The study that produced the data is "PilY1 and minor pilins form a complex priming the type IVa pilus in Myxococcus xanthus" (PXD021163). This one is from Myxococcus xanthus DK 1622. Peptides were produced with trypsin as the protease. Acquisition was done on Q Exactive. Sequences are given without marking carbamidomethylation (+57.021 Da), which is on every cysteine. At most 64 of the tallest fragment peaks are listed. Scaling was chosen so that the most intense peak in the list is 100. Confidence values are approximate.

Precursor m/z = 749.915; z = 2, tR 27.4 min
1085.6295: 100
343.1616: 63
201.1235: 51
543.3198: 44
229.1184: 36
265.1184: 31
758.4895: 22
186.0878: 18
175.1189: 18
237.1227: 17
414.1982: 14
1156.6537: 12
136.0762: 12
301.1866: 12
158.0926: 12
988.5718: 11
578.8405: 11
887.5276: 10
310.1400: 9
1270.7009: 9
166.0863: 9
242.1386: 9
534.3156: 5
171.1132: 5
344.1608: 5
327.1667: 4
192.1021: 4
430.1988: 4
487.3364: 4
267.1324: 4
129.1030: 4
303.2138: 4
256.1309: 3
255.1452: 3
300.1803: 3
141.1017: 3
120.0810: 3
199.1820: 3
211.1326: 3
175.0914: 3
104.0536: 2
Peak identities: y10 at 1085.6295 | b3 at 343.1616 | a2 at 201.1235 | y10++ at 543.3198 | b2 at 229.1184 | y7 at 758.4895 | internal-NA at 186.0878 | y1 at 175.1189 | b4 at 414.1982 | y1-NH3 at 158.0926 | y9 at 988.5718 | y11++ at 578.8405 | y8 at 887.5276 | y12 at 1270.7009 | y10-H2O++ at 534.3156 | y4 at 487.3364 | y2 at 303.2138
Candidates, best first:
1. DINAPTEGTLALKR (prob. 99%)
Modified residues: none
Chemical formula: C64H111N19O22
Calculated mass: 1497.8151 Da
Share of listed intensity explained: 72%
Bonds covered: 9 of 13
From protein: Signal peptide peptidase SppA, 36K type (sppA, Q1D9H3)
Measured neutral mass: 1497.815 Da
Residues whose order the peaks leave open: D1-I2, G8-L10, A11-L12